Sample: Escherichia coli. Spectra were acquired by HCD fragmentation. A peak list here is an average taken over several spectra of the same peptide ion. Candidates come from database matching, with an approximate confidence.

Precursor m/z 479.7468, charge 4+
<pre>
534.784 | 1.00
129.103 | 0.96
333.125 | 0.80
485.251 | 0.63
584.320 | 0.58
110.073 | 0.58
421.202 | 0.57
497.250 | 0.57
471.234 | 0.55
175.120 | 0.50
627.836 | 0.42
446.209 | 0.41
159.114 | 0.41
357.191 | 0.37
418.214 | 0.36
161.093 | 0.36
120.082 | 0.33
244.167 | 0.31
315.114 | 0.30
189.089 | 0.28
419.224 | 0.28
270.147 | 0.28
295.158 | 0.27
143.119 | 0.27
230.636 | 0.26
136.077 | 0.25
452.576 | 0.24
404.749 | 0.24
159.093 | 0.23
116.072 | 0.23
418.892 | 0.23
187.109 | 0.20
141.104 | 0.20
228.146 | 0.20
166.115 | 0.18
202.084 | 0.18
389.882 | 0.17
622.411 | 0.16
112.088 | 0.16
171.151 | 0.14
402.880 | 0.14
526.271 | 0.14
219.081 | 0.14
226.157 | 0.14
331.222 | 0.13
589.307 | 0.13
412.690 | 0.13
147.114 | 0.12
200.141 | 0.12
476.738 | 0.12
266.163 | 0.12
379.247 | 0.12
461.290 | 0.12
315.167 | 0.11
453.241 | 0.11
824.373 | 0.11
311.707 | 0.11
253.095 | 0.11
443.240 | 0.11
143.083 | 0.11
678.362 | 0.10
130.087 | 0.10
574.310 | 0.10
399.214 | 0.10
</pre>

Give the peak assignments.
Imm-H = 110.073 | Imm-R-17 = 112.088 | y2^2 = 166.115 | y1 = 175.120 | y3^2 = 230.636 | y4^2 = 295.158 | internal-SNL = 315.167 | y2 = 331.222 | y9^3 = 389.882 | y6-17^2 = 412.690 | y10^3 = 418.892 | y10^3 13C = 419.224 | y6^2 = 421.202 | y11^3 = 452.576 | y7-17^2 = 476.738 | y7^2 = 485.251 | y8-17^2 = 526.271 | y8^2 = 534.784 | y9^2 = 584.320 | y4 = 589.307 | y10^2 = 627.836 | y11^2 = 678.362 | y6-17 = 824.373

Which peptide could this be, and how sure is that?
#1 M[Oxidation]SNLVTSVVKHDEERR, secure, 99%

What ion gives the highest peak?
m/z 534.784 is due to y8^2, that is, the last 8 residues (VKHDEERR), charge 2+.

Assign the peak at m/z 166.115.
At m/z 166.115: y2^2, corresponding to the last 2 residues (RR), charge 2+.